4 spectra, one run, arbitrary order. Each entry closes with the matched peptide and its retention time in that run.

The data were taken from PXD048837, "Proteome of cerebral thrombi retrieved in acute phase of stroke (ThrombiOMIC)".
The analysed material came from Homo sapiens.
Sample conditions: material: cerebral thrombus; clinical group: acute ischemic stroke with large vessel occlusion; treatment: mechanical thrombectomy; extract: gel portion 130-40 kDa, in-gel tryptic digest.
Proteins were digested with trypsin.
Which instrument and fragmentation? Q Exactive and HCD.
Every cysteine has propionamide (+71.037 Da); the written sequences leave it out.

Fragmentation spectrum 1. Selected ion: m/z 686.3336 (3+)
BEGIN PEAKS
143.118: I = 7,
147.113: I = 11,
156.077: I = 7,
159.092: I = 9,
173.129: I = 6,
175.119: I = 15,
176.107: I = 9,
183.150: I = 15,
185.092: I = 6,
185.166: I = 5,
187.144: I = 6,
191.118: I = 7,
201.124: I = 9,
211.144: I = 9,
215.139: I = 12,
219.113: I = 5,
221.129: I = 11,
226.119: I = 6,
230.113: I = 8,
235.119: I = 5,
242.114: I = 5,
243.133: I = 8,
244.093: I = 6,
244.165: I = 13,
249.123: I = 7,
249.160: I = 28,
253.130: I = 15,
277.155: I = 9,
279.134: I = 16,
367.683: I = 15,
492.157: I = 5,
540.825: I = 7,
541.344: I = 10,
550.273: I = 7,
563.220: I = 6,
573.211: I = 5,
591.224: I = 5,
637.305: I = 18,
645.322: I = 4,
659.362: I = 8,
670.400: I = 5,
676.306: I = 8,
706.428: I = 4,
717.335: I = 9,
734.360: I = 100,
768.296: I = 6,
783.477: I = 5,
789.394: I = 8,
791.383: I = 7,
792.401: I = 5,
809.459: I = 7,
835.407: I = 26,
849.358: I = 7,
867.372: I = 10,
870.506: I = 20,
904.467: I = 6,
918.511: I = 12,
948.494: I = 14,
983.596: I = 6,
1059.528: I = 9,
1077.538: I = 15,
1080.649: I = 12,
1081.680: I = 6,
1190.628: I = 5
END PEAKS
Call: LYSSSDDVIELTPSNFNR (99%)
Assignments: y(1)+ at 175.119; internal PS at 185.092; internal LT-CO at 187.144; internal LT at 215.139; internal IE at 243.133; a(2)+ at 249.160; b(2)+ at 277.155; y(6)++ at 367.683; y(4)+ at 550.273; y(5)+ at 637.305; y(6)-NH3+ at 717.335; y(6)+ at 734.360; y(7)+ at 835.407; b(8)-H2O+ at 849.358; b(8)+ at 867.372; y(8)+ at 948.494; y(9)-H2O+ at 1059.528; y(9)+ at 1077.538; y(10)+ at 1190.628
tR = 23.4 min

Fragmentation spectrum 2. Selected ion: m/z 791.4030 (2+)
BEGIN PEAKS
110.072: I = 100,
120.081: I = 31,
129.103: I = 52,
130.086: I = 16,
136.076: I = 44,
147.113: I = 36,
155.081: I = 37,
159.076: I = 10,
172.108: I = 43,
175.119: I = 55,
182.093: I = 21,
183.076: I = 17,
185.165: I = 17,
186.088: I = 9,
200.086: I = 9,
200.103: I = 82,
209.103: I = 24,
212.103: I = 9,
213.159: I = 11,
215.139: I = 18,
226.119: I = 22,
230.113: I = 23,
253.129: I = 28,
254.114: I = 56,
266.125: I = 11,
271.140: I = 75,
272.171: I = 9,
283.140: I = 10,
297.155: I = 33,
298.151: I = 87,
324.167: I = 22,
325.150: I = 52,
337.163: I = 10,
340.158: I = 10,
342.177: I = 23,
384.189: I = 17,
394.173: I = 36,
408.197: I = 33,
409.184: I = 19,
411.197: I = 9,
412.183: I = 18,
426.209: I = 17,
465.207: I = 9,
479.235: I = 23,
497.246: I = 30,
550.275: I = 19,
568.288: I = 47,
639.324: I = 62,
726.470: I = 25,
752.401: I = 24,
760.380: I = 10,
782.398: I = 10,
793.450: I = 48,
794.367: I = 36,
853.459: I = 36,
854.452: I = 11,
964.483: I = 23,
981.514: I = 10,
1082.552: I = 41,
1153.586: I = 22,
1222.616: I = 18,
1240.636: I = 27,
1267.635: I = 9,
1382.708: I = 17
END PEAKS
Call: QAAASATQTIAAAQHAA (99%)
Assignments: immonium H at 110.072; internal AS at 159.076; a(2)+ at 172.108; b(2)-H2O+ at 182.093; b(2)-NH3+ at 183.076; b(2)+ at 200.103; internal HA at 209.103; internal TQ-H2O at 212.103; internal TI at 215.139; internal TQ at 230.113; b(3)-H2O+ at 253.129; b(3)-NH3+ at 254.114; internal QH at 266.125; b(3)+ at 271.140; y(3)+ at 298.151; b(4)-H2O+ at 324.167; b(4)-NH3+ at 325.150; internal AQH at 337.163; b(4)+ at 342.177; y(4)-H2O+ at 408.197; y(4)-NH3+ at 409.184; b(5)-H2O+ at 411.197; b(5)-NH3+ at 412.183; y(4)+ at 426.209; y(5)+ at 497.246; y(6)+ at 568.288; y(7)+ at 639.324; y(8)+ at 752.401; parent-H2O++ at 782.398; y(9)+ at 853.459; y(10)-NH3+ at 964.483; y(10)+ at 981.514; y(11)+ at 1082.552; y(12)+ at 1153.586; y(13)-H2O+ at 1222.616; y(13)+ at 1240.636; b(14)-NH3+ at 1267.635; y(15)+ at 1382.708
tR = 12.9 min

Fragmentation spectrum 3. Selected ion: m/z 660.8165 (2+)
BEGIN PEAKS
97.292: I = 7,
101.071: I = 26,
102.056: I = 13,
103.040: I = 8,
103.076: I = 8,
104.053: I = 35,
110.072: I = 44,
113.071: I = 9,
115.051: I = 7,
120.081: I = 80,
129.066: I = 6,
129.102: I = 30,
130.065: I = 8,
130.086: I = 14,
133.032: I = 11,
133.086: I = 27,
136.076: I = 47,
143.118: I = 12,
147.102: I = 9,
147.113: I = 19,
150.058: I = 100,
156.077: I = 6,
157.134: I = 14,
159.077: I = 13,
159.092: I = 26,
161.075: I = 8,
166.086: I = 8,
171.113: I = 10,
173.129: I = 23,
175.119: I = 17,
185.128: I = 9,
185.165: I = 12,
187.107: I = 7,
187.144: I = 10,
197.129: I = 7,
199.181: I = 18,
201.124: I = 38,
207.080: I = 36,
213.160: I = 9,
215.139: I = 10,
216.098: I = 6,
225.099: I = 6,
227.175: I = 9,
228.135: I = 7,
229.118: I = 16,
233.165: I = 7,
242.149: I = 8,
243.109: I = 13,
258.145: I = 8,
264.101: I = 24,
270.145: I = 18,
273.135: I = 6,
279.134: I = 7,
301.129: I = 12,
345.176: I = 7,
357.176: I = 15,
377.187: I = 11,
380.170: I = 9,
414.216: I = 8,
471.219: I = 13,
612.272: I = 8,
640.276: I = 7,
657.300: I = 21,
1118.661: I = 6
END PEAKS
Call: DLQNWISSIGGM (99%)
Assignments: immonium Q at 101.071; immonium M at 104.053; y(1)+ at 150.058; immonium W at 159.092; a(2)+ at 201.124; y(2)+ at 207.080; internal IGG at 228.135; b(2)+ at 229.118; internal SIG at 258.145; y(3)+ at 264.101; internal SSIG at 345.176; b(3)+ at 357.176; y(4)+ at 377.187; internal NWI at 414.216; b(4)+ at 471.219; b(5)-NH3+ at 640.276; b(5)+ at 657.300
tR = 44.8 min

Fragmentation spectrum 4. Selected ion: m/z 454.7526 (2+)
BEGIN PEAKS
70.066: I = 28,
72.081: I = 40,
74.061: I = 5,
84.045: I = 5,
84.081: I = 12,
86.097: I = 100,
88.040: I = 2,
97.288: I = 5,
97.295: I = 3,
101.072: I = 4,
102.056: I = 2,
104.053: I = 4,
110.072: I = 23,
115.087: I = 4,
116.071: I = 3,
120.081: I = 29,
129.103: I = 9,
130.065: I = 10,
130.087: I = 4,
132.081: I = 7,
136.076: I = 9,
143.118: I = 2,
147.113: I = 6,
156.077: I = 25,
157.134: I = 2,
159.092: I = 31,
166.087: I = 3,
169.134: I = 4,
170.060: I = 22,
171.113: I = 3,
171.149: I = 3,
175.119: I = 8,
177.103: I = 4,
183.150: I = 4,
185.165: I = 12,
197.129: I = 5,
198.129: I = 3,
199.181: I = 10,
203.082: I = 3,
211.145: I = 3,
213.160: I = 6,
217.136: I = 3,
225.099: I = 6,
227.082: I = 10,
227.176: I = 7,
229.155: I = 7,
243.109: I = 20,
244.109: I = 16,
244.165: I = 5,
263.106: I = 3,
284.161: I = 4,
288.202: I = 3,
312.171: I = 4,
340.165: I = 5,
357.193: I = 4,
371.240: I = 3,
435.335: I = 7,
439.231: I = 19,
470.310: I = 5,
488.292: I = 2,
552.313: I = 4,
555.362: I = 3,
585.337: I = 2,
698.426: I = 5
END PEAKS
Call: WGLLPVSH (98%)
Assignments: immonium P at 70.066; immonium V at 72.081; immonium L/I at 86.097; immonium H at 110.072; internal GL-CO at 143.118; y(1)+ at 156.077; immonium W at 159.092; internal PV-CO at 169.134; internal GL at 171.113; internal LP-CO at 183.150; internal PV at 197.129; internal LL-CO at 199.181; internal LP at 211.145; y(2)-H2O+ at 225.099; internal LL at 227.176; y(2)+ at 243.109; b(2)+ at 244.109; internal PVS at 284.161; b(3)+ at 357.193; y(4)+ at 439.231; y(5)+ at 552.313
tR = 23.2 min